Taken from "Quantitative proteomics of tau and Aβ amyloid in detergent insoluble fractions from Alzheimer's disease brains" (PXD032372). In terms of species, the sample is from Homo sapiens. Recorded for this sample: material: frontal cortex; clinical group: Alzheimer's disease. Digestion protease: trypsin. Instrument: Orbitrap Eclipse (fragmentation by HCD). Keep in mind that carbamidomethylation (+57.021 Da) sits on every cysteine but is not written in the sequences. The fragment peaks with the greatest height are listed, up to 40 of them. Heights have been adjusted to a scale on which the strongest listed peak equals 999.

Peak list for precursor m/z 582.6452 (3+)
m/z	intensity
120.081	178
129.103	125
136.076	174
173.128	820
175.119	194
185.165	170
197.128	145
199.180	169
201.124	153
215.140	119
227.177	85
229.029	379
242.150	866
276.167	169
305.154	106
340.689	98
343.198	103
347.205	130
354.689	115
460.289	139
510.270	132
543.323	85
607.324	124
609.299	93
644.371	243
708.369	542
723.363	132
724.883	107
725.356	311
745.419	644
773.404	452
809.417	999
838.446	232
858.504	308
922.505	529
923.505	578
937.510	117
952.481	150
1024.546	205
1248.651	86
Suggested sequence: SIPSLSHSVLSQTSFR (likely); else SIPSLSHSVISQTSFR (long shot)
Measured neutral mass: 1744.914 Da
Fragment annotation for the leading candidate: 120.081 (F immonium); 173.128 (a2); 175.119 (y1); 201.124 (b2); 510.270 (y4); 609.299 (internal-PSLSHS); 724.883 (y13^2); 725.356 (y6); 773.404 (y14^2); 809.417 (b8); 838.446 (y7); 937.510 (y8); 1024.546 (y9); 1248.651 (y11)